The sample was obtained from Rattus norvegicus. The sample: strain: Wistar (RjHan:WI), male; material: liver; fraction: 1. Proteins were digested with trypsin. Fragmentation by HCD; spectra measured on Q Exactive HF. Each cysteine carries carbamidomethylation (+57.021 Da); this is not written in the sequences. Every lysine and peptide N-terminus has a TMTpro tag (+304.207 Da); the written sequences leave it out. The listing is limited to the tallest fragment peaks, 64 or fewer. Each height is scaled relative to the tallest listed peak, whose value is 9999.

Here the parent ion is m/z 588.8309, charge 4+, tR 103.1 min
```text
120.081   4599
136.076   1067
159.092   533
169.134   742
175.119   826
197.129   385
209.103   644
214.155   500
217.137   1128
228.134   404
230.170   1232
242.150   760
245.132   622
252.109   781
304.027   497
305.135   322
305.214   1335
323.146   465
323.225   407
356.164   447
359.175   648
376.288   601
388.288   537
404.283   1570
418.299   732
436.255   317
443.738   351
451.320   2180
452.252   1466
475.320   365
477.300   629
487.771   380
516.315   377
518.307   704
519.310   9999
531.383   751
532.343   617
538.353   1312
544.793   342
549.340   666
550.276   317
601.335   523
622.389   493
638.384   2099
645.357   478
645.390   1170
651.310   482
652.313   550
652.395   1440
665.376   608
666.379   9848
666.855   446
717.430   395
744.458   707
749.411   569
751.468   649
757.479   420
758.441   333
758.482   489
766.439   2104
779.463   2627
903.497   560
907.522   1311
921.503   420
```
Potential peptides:
* VDFLQLMLNAHNNSK	0.99
Modifications: only the fixed ones
Molecular formula: C92[13C]14H172N24[15N]4O29S
Theoretical neutral mass: 2351.2917 Da
Precursor mass error: +1.2 ppm
Explained intensity: 73%
Protein: Cytochrome P450 3A2 (Cyp3a2, P05183)
Order taken from the database: none
Ions assigned:
451.320,y1
538.353,y2
652.395,y3
766.439,y4
903.497,y5
452.252,y5 2+
487.771,y6 2+
544.793,y7 2+
601.335,y8 2+
666.855,y9 2+
404.283,b1
519.310,b2
666.379,b3
779.463,b4
907.522,b5
749.411,y4-NH3
443.738,y5-NH3 2+
376.288,a1
638.384,a3
751.468,a4
209.103,internal-AH
214.155,internal-LQ-CO
217.137,internal-LM-CO
228.134,internal-LN
242.150,internal-LQ
245.132,internal-LM
252.109,internal-HN
323.146,internal-NAH
359.175,internal-MLN
120.081,F immonium
305.214,tag ion